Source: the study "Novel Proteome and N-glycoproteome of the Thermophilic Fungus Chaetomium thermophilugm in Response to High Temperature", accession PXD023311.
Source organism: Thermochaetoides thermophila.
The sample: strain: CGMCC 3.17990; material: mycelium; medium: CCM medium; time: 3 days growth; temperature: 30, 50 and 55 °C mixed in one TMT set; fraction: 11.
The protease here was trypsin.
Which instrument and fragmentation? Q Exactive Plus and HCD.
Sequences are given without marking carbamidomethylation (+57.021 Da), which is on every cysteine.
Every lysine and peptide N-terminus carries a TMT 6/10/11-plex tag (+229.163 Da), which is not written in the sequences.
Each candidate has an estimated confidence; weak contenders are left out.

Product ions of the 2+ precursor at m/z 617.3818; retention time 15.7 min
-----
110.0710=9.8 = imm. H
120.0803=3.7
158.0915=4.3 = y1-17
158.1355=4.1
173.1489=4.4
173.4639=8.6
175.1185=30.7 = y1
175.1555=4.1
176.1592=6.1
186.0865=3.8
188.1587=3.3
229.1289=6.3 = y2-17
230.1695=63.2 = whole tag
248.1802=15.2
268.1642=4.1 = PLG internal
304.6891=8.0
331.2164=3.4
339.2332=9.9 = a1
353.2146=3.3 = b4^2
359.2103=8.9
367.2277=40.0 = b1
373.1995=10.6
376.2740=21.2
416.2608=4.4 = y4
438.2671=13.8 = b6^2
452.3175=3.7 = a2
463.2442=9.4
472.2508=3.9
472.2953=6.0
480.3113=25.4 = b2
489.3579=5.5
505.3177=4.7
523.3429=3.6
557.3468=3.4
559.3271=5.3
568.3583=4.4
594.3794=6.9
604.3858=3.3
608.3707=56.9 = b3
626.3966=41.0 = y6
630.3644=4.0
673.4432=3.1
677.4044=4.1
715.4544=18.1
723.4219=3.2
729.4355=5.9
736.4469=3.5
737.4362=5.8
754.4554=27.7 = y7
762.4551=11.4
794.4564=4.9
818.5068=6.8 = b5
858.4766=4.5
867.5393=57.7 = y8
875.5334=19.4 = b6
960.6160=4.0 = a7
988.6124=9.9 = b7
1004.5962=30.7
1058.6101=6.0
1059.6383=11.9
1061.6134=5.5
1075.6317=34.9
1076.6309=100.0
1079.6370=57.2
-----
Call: HLQPLGLAR
Reliability: 99%
Could also be: -
Modifications: only the fixed ones
Theoretical neutral mass: 1232.7556 Da
Protein match: Putative very-long-chain protein (CTHT_0040520, G0SA02)
Protein's organism: Chaetomium thermophilum
Order taken from the database: none
Probable second peptide in the scan: EISAVEK, charge 2, m/z 617.38; its peaks: 376.2740 [y1] | 472.2953 [b2] | 505.3177 [y2] | 559.3271 [b3] | 604.3858 [y3] | 630.3644 [b4] | 729.4355 [b5] | 762.4551 [y5] | 858.4766 [b6]